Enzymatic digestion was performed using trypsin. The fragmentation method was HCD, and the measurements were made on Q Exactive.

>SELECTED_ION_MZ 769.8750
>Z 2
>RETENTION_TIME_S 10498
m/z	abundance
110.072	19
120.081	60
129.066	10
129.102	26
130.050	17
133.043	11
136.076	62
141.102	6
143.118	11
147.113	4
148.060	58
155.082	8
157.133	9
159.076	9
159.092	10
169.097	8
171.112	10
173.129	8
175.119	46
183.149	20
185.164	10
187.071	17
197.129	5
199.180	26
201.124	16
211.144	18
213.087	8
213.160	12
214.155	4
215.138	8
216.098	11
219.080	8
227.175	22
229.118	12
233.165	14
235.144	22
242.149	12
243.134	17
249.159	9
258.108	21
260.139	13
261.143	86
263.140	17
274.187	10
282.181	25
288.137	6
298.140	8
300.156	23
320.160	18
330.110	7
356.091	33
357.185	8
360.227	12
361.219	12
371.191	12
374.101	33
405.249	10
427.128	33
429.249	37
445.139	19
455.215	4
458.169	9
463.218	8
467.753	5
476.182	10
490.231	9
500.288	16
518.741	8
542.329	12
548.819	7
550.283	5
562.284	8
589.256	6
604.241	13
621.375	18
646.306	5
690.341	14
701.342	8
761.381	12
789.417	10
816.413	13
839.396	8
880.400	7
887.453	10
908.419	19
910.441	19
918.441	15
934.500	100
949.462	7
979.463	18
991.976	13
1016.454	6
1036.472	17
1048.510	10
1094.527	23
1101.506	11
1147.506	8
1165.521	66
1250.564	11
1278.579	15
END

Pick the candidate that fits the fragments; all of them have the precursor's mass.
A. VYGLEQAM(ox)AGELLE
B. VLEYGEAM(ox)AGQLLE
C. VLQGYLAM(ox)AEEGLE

Answer: A, VYGLEQAM(ox)AGELLE. Count the b and y ions that match: 12 for A, 6 for B and 4 for C.

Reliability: confident
Fragment annotation: 130.050 (y1-H2O), 136.076 (imm. Y), 148.060 (y1), 235.144 (a2), 243.134 (y2-H2O), 258.108 (internal AGE), 261.143 (y2), 263.140 (b2), 300.156 (internal GLE), 320.160 (b3), 371.191 (internal LEQ), 463.218 (internal YGLE), 476.182 (internal EQAM(ox)), 562.284 (b5), 690.341 (b6), 761.381 (b7), 908.419 (b8), 979.463 (b9), 1036.472 (b10), 1147.506 (b11-H2O), 1165.521 (b11), 1278.579 (b12)